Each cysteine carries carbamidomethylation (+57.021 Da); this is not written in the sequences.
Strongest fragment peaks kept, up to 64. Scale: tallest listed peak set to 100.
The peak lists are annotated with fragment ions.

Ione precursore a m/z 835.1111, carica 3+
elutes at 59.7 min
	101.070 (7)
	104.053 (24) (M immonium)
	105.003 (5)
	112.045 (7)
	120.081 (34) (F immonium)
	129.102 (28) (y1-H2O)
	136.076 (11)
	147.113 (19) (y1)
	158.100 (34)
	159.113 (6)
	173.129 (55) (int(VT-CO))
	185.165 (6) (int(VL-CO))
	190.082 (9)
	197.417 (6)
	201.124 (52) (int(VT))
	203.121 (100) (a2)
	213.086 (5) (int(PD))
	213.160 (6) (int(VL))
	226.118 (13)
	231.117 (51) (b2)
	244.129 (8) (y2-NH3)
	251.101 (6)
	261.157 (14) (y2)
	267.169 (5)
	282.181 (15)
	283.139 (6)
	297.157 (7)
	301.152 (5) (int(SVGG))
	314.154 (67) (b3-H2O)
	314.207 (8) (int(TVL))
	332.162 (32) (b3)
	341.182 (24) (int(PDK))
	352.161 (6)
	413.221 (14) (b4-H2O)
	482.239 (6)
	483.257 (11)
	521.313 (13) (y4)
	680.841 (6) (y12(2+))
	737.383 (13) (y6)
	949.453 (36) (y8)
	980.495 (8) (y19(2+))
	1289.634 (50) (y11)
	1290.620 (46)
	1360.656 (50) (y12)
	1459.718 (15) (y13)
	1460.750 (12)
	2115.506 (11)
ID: MVTVLSVGGSIVAPDKPDTDFLNK
Reliability: 0.90
Not ruled out: none
PTMs: none
Formula: C111H183N27O36S
Matched intensity: 76%
Source protein: Uridylate kinase (pyrH, S5ZWB9)
Measured neutral mass: 2502.311 Da

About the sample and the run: Sample conditions: organism: Treponema pedis; material: cell pellet. Peptides were produced with trypsin as the protease. Instrument for these spectra: Q Exactive.